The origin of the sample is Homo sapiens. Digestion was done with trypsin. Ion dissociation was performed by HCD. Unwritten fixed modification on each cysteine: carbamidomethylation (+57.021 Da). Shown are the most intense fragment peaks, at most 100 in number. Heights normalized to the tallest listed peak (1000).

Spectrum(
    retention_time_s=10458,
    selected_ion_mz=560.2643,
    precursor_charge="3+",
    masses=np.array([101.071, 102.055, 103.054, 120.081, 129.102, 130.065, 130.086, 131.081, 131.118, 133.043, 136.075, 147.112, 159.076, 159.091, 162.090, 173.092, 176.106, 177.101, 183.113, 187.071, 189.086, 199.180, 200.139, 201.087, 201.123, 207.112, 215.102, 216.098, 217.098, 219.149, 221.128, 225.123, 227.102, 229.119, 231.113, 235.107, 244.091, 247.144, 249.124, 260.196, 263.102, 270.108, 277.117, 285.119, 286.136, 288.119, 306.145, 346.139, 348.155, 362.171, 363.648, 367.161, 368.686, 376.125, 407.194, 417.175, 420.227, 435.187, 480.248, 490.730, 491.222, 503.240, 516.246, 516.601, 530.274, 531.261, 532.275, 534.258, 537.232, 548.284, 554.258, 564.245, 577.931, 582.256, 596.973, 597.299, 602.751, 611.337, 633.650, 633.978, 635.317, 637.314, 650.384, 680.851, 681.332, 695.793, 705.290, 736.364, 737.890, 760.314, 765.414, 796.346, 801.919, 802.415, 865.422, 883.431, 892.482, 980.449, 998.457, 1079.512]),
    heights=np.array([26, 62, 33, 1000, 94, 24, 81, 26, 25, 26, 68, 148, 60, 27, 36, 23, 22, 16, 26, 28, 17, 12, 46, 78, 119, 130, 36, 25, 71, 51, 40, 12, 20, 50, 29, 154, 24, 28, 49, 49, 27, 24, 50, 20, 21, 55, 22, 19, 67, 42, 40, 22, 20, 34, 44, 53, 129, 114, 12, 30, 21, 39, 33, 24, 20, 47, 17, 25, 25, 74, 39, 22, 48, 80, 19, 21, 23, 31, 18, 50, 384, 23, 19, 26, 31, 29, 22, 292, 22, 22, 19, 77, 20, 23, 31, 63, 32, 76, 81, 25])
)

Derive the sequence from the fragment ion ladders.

The 3+ precursor at m/z 560.2643 corresponds to a neutral mass of 1677.771 Da.

y ladder, read from the C-terminal end, beginning with water plus a proton (19.018):
y1 147.112: +128.094 = K
y2 260.196: +113.084 = L/I
y3 420.227: +160.031 = C(+57.02)
y4 548.284: +128.057 = Q
y5 635.317: +87.033 = S
y6 736.364: +101.047 = T
y7 883.431: +147.067 = F
y8 998.457: +115.026 = D
Subtracting the last y ion from MH+: 680.32 = a gap (residues unknown)

b series | from N-terminus | start H+ (1.007):
b2 235.107: +234.100 = a gap consistent with A + Y, or F + S, or H + P
b3 306.145: +71.038 = A
b4 435.187: +129.042 = E
b5 582.256: +147.069 = F
b7 796.346: +214.090 = a gap consistent with D + V

Joining the ladders at b 582.256 and y 998.457: 99.07 = V

Partial sequence: [gap 234.100]AEFVDFTSQCLK. L = Leu or Ile.

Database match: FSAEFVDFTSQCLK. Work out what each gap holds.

234.100 = FS (calculated 234.100)
Peptide mass: 1677.771 Da (calculated).

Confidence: 99%
Peaks accounted for: 120.081 (imm F) | 635.317 (y5) | 736.364 (y6) | 235.107 (b2) | 147.112 (y1) | 207.112 (a2) | 420.227 (y3) | 435.187 (b4) | 129.102 (y1-H2O) | 998.457 (y8) | 130.086 (y1-NH3) | 582.256 (b5) | 201.087 (internal AE) | 796.346 (b7) | 980.449 (y8-H2O) | 548.284 (y4) | 217.098 (b2-H2O) | 348.155 (internal AEF) | 883.431 (y7) | 102.055 (imm E) | 159.076 (internal SA) | 288.119 (internal SAE) | 417.175 (b4-H2O) | 219.149 (internal FV-CO) | 277.117 (internal EF) | 249.124 (internal FT) | 260.196 (y2) | 531.261 (y4-NH3) | 407.194 (a4) | 362.171 (internal FVD) | 221.128 (internal FT-CO) | 554.258 (p-H2O 3+) | 215.102 (internal VD) | 376.125 (internal SQC) | 865.422 (y7-H2O) | 490.730 (y8-H2O 2+) | 231.113 (internal FT-H2O) | 247.144 (internal FV) | 263.102 (internal DF) | 131.081 (internal SA-CO) | 101.071 (imm Q) | 133.043 (imm C(cam)) | 1079.512 (y9-H2O) | 216.098 (internal SQ) | 270.108 (internal SAE-H2O) | 173.092 (internal AE-CO) | 564.245 (b5-H2O) | 306.145 (b3) | 491.222 (y8-NH3 2+) | 368.686 (y6 2+) | 530.274 (y4-H2O) | 189.086 (internal TS)